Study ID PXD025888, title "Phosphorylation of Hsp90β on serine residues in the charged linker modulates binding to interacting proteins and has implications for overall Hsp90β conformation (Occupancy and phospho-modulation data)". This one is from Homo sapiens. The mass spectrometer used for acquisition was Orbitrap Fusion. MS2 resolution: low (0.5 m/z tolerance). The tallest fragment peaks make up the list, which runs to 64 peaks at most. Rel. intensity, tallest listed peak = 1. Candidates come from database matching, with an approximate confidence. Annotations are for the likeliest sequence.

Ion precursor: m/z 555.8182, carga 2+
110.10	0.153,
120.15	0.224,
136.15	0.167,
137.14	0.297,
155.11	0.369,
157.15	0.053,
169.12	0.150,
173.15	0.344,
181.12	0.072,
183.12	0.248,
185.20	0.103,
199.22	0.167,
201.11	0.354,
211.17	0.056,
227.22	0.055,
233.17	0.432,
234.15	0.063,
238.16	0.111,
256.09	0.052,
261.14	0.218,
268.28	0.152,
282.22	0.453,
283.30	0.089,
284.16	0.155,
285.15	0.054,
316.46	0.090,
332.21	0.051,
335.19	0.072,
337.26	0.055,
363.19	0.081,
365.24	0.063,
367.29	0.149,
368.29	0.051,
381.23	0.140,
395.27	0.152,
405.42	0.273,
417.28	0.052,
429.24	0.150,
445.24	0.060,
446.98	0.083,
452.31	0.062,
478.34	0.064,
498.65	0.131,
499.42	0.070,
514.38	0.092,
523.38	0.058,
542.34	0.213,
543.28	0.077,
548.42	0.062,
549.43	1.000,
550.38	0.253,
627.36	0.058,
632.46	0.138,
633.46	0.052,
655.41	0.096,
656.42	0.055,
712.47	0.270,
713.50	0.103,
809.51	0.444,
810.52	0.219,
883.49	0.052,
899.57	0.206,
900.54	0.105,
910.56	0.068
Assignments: 155.11 = y1 +K[+8.0142]; 268.28 = y2 +I; 452.31 = y4 +AL; 549.43 = y5 +P; 712.47 = y6 +Y; 809.51 = y7 +P; 405.42 = y7^2; 910.56 = y8 +T; 201.11 = b2 +EA; 137.14 = y1-18; 183.12 = b2-18; 284.16 = b3-18; 173.15 = a2; 381.23 = b4-18 or y3; 136.15 = imm Y; 550.38 = y5 13C; 713.50 = y6 13C; 810.52 = y7 13C
Interpretation: EATPYPALIK[+8.0142] 99%
Molecular formula: C46[13C]6H83N9[15N]2O15
Mass error: +0.6 ppm
Backbone bonds with an ion: 7 of 9
Protein: Insulin-degrading enzyme (IDE, P14735)
Taxon: Homo sapiens
Neutral mass: 1109.622 Da
Order not shown by the fragments: E1-A2, A7-L8